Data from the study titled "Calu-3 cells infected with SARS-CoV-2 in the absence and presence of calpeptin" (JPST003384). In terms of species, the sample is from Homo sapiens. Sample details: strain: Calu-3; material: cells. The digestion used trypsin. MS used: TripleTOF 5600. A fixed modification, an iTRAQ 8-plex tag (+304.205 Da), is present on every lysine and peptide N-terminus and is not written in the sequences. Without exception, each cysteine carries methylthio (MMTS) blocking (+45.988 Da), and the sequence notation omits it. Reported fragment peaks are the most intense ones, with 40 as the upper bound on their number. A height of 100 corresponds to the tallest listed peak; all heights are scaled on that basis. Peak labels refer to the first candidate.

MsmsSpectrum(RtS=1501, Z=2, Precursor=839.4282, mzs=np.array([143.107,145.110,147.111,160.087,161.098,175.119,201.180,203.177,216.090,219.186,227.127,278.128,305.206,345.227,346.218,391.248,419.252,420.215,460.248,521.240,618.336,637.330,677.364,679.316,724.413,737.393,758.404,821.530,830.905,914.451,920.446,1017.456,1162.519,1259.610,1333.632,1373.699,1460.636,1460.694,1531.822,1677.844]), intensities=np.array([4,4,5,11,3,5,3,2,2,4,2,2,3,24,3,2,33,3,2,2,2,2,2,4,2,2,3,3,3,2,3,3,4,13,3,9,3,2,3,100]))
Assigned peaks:
y1 +R 175.119
y3 +GL 345.227
y4 +D 460.248
y9 920.446
y12 +PQN 1259.610
b1 +N 419.252
b4 +PQN 758.404
b10 1333.632
y10-NH3 1017.456
b6-H2O 914.451
precursor-NH3^2+ 830.905
precursor 1677.844
Plausible peptides: {"NPQNSSQSADGLR": "90%"}
Mods: only the fixed ones | Chemical formula: C60[13C]7H112N23[15N]O26 | Mass error: +2.0 ppm | Cleavages seen: 5 of 12 | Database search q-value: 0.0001 | From protein: Splicing factor U2AF 35 kDa subunit (U2AF1, Q01081) | Species: Homo sapiens